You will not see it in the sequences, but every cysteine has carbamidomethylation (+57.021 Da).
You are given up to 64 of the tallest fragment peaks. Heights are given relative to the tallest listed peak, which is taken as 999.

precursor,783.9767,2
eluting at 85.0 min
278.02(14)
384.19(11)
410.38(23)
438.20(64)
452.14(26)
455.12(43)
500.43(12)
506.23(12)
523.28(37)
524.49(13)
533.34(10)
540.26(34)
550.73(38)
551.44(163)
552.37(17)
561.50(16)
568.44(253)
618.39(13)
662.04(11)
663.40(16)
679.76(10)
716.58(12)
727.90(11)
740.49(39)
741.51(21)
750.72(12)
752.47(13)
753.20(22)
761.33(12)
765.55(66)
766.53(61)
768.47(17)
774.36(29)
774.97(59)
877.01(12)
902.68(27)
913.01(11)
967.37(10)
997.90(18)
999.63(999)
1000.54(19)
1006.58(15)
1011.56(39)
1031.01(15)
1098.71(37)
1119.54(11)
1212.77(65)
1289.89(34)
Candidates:
* GALINVPPPFLGLPR[+6.0201] - almost certain
Intensity explained: 68% | Backbone bonds with an ion: 5 of 14 | Protein match: Valine--tRNA ligase (Vars1, Q9Z1Q9) | Order not shown by the fragments: G1-I4, P8-L13, P14-R15
What each peak is: y8 = 902.68, y9 = 999.63, y10 = 1098.71, y11 = 1212.77, b6 = 568.44, b13 = 1289.89, b6-NH3 = 551.44, a6 = 540.26, precursor-H2O++ = 774.97, b6-NH3 iso1 = 552.37, y9 iso1 = 1000.54

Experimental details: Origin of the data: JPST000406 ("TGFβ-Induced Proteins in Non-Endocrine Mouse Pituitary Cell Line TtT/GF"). Origin (species): Mus musculus. Sample conditions: strain: TtT/GF; material: cultured cells; silac mix: vehicle (light) and SB431542 TGFβ receptor I inhibitor (heavy); fraction: fraction 14. Proteins were cut into peptides with trypsin. Spectra from LTQ Orbitrap. Low-resolution MS/MS; allow 0.5 m/z on fragment masses.